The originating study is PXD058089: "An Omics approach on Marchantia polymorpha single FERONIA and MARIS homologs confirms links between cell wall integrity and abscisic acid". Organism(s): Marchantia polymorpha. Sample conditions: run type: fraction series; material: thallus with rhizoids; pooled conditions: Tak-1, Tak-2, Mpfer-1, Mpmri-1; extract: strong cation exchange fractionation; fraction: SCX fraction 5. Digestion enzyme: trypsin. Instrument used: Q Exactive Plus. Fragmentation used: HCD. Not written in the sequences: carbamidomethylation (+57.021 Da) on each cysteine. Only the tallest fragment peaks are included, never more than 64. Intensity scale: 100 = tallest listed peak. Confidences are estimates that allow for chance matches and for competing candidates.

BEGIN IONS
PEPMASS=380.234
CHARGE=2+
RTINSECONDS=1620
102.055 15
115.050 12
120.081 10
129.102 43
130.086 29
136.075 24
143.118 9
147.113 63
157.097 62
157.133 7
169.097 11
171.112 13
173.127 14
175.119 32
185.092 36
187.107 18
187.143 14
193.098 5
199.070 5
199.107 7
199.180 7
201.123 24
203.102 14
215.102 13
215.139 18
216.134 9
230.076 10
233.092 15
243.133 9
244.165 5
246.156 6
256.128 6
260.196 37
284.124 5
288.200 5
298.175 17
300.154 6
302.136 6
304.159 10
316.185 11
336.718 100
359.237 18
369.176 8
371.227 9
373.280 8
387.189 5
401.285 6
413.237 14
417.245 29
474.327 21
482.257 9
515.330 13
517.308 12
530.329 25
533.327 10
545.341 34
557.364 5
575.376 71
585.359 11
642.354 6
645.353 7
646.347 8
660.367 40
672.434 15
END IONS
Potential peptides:
  SPTTIIK (99%)
Modified residues: none | Backbone bonds with an ion: 6 of 6 | Residues whose order the peaks leave open: none
Interpreted peaks: 336.718 = y6 2+, 575.376 = y5, 147.113 = y1, 157.097 = a2, 129.102 = y1-H2O, 260.196 = y2, 185.092 = b2, 130.086 = y1-NH3, 474.327 = y4, 215.139 = TI internal, 298.175 = TTI-H2O internal, 672.434 = y6, 187.143 = TI-CO internal, 203.102 = TT internal, 413.237 = PTTI internal, 171.112 = PT-CO internal, 316.185 = TTI internal, 371.227 = precursor-H2O 2+, 482.257 = b5-H2O, 369.176 = b4-H2O, 373.280 = y3, 199.107 = PT internal, 300.154 = PTT internal, 557.364 = y5-H2O, 387.189 = b4